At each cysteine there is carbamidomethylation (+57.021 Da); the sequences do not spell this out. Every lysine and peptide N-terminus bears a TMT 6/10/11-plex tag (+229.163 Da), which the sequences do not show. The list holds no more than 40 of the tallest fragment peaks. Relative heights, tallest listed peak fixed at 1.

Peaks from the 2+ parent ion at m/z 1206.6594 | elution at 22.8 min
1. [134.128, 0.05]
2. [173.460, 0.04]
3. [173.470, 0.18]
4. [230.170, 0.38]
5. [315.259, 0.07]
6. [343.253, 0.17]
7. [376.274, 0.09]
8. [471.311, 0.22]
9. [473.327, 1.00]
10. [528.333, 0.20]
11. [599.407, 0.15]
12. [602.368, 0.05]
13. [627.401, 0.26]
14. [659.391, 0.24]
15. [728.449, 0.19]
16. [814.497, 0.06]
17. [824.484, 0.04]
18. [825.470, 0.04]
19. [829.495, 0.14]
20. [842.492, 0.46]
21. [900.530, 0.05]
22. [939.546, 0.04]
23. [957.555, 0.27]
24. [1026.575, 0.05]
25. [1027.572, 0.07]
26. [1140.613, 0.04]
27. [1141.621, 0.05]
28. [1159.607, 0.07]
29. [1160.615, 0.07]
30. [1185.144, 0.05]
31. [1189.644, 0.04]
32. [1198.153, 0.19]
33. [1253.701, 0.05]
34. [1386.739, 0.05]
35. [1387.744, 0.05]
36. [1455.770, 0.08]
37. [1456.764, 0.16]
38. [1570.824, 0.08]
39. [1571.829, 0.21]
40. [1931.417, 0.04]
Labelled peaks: tag ion 230.17, a(1) 315.26, b(1) 343.25, y(1) 376.27, b(2) 471.31, y(2) 473.33, b(3) 528.33, a(4) 599.41, y(3) 602.37, b(4) 627.40, y(4) 659.39, b(5) 728.45, a(6) 814.50, b(6)-H2O 824.48, b(6)-NH3 825.47, y(6) 829.50, b(6) 842.49, y(7) 900.53, b(7) 939.55, y(8) 957.56, b(8) 1026.58, b(10) 1140.61, b(10) isotope 1141.62, y(10) 1159.61, y(10) isotope 1160.62, prec-NH3 2+ 1198.15, b(11) 1253.70, y(13) 1386.74, y(13) isotope 1387.74, b(13) 1455.77, y(15) 1570.82
Leading candidate: LQGVTNPSGGLSDGAGLGEPK
Assignment confidence: 99%
Modified residues: only the fixed ones | Chemical formula: C98[13C]8H176N26[15N]2O35 | Theoretical neutral mass: 2411.3062 Da | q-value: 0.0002 | Protein's organism: Chaetomium thermophilum | Order taken from the database: S12-D13, G16-L17

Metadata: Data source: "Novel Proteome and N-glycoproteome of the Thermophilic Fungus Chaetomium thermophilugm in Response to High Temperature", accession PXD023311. The material is from Thermochaetoides thermophila. Sample details: strain: CGMCC 3.17990; material: mycelium; medium: CCM medium; time: 3 days growth; temperature: 30, 50 and 55 °C mixed in one TMT set; fraction: 3. The protein sample was treated with trypsin for digestion. Acquired on Q Exactive Plus with HCD.